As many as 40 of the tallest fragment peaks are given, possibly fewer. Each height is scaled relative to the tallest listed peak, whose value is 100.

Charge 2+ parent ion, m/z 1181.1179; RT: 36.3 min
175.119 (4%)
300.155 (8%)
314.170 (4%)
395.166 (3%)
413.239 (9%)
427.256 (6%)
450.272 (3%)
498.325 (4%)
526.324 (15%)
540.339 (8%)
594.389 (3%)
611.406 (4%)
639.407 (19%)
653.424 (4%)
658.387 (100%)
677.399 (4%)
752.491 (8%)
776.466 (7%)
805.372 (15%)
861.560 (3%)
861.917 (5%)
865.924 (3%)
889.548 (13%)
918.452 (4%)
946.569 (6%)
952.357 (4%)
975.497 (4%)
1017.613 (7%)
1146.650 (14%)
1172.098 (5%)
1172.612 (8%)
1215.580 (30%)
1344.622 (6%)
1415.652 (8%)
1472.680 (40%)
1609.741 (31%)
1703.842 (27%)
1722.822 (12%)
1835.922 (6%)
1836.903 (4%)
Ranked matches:
#1 VAELLLLHGAEPNC(+57.02)ADPATLTR	0.99
Mods: carbamidomethylation on C14
Elemental formula: C102H169N29O33S
Neutral mass: 2360.221 Da
Order taken from the database: V1-E3, P12-D16, P17-T21
Annotated peaks:
175.119 (4%) y1
300.155 (8%) b3
314.170 (4%) internal-AEL
395.166 (3%) internal-HGAE
413.239 (9%) b4
427.256 (6%) internal-AELL
450.272 (3%) ?
498.325 (4%) a5
526.324 (15%) b5
540.339 (8%) ?
594.389 (3%) ?
611.406 (4%) ?
639.407 (19%) b6
653.424 (4%) ?
658.387 (100%) y6
677.399 (4%) ?
752.491 (8%) b7
776.466 (7%) ?
805.372 (15%) y15++
861.560 (3%) a8
861.917 (5%) y16++
865.924 (3%) ?
889.548 (13%) b8
918.452 (4%) y17++
946.569 (6%) b9
952.357 (4%) ?
975.497 (4%) ?
1017.613 (7%) b10
1146.650 (14%) b11
1172.098 (5%) ?
1172.612 (8%) prec-NH3++
1215.580 (30%) y11
1344.622 (6%) y12
1415.652 (8%) y13
1472.680 (40%) y14
1609.741 (31%) y15
1703.842 (27%) b16
1722.822 (12%) y16
1835.922 (6%) y17
1836.903 (4%) ?

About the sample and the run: Species of origin: Homo sapiens. Conditions of this sample: run type: fraction series; strain: Hep3B; material: cells; health: hepatocellular carcinoma; method: Q Exactive, data-dependent LC-MS/MS; fraction: fraction 11. For these spectra the fragmentation method was HCD.